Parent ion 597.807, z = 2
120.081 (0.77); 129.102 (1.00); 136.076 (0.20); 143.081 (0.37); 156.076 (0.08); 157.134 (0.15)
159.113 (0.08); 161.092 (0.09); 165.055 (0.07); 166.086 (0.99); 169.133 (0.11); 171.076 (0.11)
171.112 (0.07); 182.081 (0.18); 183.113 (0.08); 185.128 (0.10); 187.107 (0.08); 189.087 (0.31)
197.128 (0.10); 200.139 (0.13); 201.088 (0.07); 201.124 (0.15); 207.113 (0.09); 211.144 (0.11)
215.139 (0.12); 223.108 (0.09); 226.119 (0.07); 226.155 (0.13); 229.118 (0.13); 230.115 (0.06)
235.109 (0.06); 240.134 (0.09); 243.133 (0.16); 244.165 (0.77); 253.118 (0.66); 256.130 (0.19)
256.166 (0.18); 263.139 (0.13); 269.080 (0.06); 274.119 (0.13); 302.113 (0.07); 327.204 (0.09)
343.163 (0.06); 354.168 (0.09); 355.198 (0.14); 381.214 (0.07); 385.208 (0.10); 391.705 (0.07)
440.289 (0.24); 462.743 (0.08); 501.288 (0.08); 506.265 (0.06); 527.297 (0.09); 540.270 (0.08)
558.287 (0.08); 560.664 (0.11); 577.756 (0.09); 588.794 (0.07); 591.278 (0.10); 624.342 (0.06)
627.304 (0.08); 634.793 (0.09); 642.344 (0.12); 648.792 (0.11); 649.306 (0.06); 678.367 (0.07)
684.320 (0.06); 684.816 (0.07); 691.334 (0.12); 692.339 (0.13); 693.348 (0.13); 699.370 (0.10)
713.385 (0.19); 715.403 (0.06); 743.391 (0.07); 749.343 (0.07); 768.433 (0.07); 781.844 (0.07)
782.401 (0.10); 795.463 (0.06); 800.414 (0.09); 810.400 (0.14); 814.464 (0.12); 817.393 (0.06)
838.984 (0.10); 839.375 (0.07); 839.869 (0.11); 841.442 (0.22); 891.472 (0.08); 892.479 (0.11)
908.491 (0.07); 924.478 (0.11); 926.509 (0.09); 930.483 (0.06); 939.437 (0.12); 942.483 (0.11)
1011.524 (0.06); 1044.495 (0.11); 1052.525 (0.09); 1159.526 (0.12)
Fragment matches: 120.081: imm F, 143.081: b2, 166.086: y1, 235.109: y2-18, 253.118: y2, 256.166: b3, 354.168: y3, 385.208: b4, 462.743: b9-18^2, 588.794: precursor-18^2, 642.344: b6, 713.385: b7, 810.400: y7, 841.442: b8, 924.478: b9-18, 939.437: y8, 942.483: b9, 1052.525: y9
Peptide: AALEKEAQTSF (confidence 90%)
PTMs: none | Elemental formula: C52H83N13O19 | Matched intensity: 31% | From protein: ATP-dependent RNA helicase DDX1 (DDX1, Q92499) | Position in protein: 716-726 | Neutral mass: 1193.599 Da

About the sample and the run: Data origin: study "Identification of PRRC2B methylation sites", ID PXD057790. Sample: Homo sapiens. Experimental condition: strain: HEK 293T; extract: chymotrypsin digest. Digestion of the proteins employed chymotrypsin. Instrument: Q Exactive (fragmentation by HCD).